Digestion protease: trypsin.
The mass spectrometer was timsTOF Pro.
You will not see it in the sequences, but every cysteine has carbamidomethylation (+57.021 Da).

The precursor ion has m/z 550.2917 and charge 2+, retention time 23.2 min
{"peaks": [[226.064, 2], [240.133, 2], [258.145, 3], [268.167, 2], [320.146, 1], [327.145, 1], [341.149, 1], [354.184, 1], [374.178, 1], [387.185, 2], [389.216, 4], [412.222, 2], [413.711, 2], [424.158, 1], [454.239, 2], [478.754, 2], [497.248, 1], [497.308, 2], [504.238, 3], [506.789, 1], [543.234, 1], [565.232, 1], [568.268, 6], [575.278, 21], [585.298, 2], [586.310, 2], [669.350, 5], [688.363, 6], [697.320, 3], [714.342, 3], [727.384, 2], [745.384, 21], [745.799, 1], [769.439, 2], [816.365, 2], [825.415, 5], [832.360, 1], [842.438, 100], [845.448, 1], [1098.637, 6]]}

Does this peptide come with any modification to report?
Modifications to report: none.

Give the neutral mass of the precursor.
It comes to 1098.569 Da, via (m/z − 1.00728) × 2.

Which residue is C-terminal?
Lysine (K)

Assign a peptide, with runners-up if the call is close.
SGLPGLADNQK 0.99

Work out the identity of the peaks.
240.133 [b3-H2O], 258.145 [b3], 268.167 [GLP internal], 389.216 [y3], 412.222 [b5], 504.238 [y4], 575.278 [y5], 688.363 [y6], 727.384 [y7-H2O], 745.384 [y7], 825.415 [b9], 842.438 [y8]